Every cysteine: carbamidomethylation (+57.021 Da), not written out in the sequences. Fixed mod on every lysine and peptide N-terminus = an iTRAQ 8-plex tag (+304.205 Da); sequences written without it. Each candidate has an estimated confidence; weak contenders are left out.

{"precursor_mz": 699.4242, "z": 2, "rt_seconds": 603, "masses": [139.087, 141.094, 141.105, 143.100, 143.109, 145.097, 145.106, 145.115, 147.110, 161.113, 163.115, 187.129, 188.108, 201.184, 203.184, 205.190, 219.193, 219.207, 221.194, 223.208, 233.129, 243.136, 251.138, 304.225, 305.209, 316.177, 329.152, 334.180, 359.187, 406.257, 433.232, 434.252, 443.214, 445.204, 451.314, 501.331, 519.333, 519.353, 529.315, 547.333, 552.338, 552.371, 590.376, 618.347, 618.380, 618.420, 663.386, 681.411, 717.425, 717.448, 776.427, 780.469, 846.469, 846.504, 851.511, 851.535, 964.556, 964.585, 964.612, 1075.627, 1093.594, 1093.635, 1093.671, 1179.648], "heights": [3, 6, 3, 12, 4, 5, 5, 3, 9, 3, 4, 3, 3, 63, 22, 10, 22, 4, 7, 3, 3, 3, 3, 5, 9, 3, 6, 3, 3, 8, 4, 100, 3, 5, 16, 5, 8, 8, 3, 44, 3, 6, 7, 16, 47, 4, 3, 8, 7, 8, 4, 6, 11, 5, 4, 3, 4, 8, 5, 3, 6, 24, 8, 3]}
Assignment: ELAVETK (0.99)
Modifications: only the fixed ones | Share of listed intensity explained: 45% | Precursor neutral mass: 1396.834 Da
Interpreted peaks: 305.209 [intact tag], 406.257 [a1], 434.252 [b1], 451.314 [y1], 519.353 [a2], 547.333 [b2], 552.371 [y2], 590.376 [a3], 618.380 [b3], 663.386 [y3-18], 681.411 [y3], 717.448 [b4], 780.469 [y4], 846.504 [b5], 851.511 [y5], 964.585 [y6]

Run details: The sample analysed here came from Rattus norvegicus. Cleavage enzyme: trypsin. Source instrument: TripleTOF 5600.